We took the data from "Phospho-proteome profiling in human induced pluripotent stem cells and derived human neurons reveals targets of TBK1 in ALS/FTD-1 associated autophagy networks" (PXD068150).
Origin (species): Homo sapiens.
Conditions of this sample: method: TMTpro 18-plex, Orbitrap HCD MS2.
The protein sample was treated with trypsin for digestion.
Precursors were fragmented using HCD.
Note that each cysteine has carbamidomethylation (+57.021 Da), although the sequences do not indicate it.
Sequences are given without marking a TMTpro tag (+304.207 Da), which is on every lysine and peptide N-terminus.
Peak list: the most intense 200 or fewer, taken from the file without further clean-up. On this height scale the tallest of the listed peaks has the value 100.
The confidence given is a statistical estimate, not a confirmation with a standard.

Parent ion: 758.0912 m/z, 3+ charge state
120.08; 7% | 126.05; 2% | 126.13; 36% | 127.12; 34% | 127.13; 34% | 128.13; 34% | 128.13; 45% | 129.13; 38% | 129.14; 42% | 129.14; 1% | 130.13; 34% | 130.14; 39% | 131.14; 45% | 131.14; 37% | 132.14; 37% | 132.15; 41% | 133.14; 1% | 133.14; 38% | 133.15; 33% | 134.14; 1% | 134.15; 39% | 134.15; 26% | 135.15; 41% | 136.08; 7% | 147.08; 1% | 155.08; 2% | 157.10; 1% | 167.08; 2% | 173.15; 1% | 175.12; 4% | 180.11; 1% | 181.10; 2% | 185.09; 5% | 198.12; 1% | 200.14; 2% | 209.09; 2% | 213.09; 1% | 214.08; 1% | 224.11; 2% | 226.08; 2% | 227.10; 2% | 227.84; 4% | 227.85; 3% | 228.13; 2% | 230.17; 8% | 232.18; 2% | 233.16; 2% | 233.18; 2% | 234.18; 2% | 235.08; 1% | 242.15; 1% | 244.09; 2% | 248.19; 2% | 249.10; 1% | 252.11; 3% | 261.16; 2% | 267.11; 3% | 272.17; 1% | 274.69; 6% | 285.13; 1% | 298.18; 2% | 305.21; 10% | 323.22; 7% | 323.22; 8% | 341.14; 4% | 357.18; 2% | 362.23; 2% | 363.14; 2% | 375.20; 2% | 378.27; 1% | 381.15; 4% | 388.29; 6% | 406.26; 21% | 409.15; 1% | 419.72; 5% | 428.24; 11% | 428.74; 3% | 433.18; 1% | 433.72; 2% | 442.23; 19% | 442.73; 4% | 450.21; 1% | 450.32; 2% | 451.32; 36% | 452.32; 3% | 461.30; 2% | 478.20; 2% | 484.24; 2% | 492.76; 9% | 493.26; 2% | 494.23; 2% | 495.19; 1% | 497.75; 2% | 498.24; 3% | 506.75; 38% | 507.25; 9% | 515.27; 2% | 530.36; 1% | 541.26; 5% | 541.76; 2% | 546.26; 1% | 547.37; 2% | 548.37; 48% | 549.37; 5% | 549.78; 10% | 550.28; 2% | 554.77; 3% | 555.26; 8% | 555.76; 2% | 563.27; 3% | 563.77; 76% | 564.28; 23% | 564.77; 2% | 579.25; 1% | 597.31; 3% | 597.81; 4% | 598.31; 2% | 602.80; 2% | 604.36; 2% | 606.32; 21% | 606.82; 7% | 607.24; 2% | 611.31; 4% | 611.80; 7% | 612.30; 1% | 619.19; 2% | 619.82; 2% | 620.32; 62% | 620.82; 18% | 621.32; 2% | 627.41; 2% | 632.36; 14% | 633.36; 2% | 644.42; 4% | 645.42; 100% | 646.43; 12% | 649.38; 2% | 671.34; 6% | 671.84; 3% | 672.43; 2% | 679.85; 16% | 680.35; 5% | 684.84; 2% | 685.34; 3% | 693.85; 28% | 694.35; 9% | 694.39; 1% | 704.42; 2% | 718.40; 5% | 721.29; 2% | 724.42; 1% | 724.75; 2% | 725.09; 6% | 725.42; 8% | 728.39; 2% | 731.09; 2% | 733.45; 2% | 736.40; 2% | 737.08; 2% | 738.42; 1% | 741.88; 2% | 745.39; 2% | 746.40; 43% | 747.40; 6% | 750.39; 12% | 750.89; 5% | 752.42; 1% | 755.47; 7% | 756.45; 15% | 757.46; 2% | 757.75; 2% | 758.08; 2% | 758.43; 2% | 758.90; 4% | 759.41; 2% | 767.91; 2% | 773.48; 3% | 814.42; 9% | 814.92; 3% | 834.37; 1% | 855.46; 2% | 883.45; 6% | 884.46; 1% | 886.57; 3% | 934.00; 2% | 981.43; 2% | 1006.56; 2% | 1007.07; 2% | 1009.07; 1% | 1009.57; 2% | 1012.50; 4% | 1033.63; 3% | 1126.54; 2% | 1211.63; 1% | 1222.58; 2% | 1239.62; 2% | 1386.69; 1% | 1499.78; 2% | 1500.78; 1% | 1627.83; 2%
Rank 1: TPENHENLFLQPPK
Assignment confidence: near certain, 99%
Modified residues: only the fixed ones
Formula: C91[13C]14H164N22[15N]4O29
Theoretical neutral mass: 2271.2509 Da
Error: +0.4 ppm
Explained intensity: 84%
Cleavages seen: 12 of 13
Organism: Homo sapiens
Order not fixed by the main ion series: P2-E3
Explained peaks:
120.08 immonium F
126.13 tag reporter
127.12 tag reporter
127.13 tag reporter
128.13 tag reporter
128.13 tag reporter
129.13 tag reporter
129.14 tag reporter
129.14 tag reporter
130.13 tag reporter
130.14 tag reporter
131.14 tag reporter
131.14 tag reporter
132.14 tag reporter
132.15 tag reporter
133.14 tag reporter
133.14 tag reporter
133.15 tag reporter
134.14 tag reporter
134.15 tag reporter
134.15 tag reporter
135.15 tag reporter
200.14 int NL-28
209.09 int PE-18
224.11 int NH-28
226.08 int EN-18
227.10 int PE
228.13 int NL
233.16 int LF-28
242.15 int LQ
244.09 int EN
249.10 int HE-18
252.11 int NH
261.16 int LF
267.11 int HE
274.69 y2(2+)
305.21 cleaved tag
323.22 y3(2+)
341.14 int PEN
357.18 int ENL
363.14 int ENH-18
375.20 int NLF
378.27 a1
381.15 int ENH
406.26 b1
433.72 b5-17(2+)
442.23 b5(2+)
442.73 b5(2+) iso1
451.32 y1
452.32 y1 iso1
478.20 int PENH
494.23 int HENL
495.19 int NHEN
497.75 b6-18(2+)
498.24 b6-17(2+)
506.75 b6(2+)
507.25 b6(2+) iso1
530.36 y2-18
548.37 y2
549.37 y2 iso1
554.77 b7-18(2+)
555.26 b7-17(2+)
555.76 b7-17(2+) iso1
563.77 b7(2+)
564.28 b7(2+) iso1
604.36 a3
607.24 int PENHE
611.31 b8-18(2+)
611.80 b8-17(2+)
612.30 b8-17(2+) iso1
620.32 b8(2+)
620.82 b8(2+) iso1
621.32 b8(2+) iso2
627.41 y3-18
632.36 b3
633.36 b3 iso1
645.42 y3
646.43 y3 iso1
684.84 b9-18(2+)
685.34 b9-17(2+)
693.85 b9(2+)
694.35 b9(2+) iso1
718.40 a4
721.29 int PENHEN
728.39 b4-18
741.88 b10-17(2+)
746.40 b4
747.40 b4 iso1
750.39 b10(2+)
750.89 b10(2+) iso1
752.42 parent-17(3+)
755.47 y4-18
756.45 y4-17
757.46 y4-17 iso1
773.48 y4
814.42 b11(2+)
814.92 b11(2+) iso1
855.46 a5
883.45 b5
884.46 b5 iso1
886.57 y5
934.00 y13(2+)
1012.50 b6
1033.63 y6
1126.54 b7
1211.63 a8
1239.62 b8
1386.69 b9
1499.78 b10
1500.78 b10 iso1
1627.83 b11